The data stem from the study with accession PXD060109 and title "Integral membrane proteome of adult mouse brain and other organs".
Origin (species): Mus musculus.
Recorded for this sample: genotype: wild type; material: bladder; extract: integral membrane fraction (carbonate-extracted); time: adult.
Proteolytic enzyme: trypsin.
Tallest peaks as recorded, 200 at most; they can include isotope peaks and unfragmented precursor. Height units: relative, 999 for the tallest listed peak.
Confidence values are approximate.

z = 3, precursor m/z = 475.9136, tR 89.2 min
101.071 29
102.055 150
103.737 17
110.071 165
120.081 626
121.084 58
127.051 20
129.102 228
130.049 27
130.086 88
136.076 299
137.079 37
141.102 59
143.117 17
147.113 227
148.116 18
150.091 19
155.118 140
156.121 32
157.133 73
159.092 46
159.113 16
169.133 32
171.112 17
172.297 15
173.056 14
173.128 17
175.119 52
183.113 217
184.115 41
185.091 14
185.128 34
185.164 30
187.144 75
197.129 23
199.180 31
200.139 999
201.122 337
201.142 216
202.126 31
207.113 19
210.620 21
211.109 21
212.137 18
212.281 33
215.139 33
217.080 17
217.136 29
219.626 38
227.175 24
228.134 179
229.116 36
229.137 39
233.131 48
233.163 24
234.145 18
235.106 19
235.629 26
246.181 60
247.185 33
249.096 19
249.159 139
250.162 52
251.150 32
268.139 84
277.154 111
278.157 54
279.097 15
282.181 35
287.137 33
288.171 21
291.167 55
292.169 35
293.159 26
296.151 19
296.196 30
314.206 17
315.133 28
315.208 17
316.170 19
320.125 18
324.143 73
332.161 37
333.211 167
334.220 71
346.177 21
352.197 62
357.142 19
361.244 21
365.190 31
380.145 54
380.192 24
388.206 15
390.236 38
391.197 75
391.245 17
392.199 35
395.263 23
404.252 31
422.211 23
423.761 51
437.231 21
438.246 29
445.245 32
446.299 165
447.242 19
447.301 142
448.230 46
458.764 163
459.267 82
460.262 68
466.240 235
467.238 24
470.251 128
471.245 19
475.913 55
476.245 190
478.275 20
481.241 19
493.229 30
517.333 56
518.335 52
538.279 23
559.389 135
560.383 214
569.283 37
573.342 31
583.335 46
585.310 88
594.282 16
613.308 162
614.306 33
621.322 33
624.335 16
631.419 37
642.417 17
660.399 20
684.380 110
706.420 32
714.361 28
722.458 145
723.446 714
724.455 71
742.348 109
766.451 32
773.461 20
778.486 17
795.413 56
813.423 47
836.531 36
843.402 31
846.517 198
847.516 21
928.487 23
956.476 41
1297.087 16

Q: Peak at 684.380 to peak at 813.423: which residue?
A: That is a gap of 129.043, so it matches glutamate (E) (residue mass 129.043).

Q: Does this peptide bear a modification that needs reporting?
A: Modified: yes (cyclisation to pyroglutamate on the N-terminus).

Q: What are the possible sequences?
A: (-17.03)-QRPTFETLHWK - firm

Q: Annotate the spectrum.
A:
120.081  immonium F
466.240  b4+
129.102  y1-H2O+
147.113  y1+
110.071  immonium H
613.308  b5+
102.055  immonium E
470.251  y3+
684.380  y5+
742.348  b6+
585.310  a5+
130.086  y1-NH3+
268.139  b2+
352.197  internal-TLH
121.084  immonium F iso1
795.413  y6-H2O+
475.913  precursor+++
813.423  y6+
448.230  b4-H2O+
159.092  immonium W
583.335  y4+
956.476  b8+
614.306  b5+ iso1
843.402  b7+
365.190  b3+
101.071  immonium Q
438.246  a4+
235.629  y3++
928.487  a8+
538.279  internal-TLHW
346.177  internal-PTF
437.231  internal-LHW
316.170  y2-NH3+
481.241  internal-ETLH
148.116  y1+ iso1
Further peaks fit a co-eluting peptide: GDFIIIGSK [z=2] - b2+ 173.056, y2+ 234.145, y3+ 291.167, b3+ 320.125, y4+ 404.252, y5+ 517.333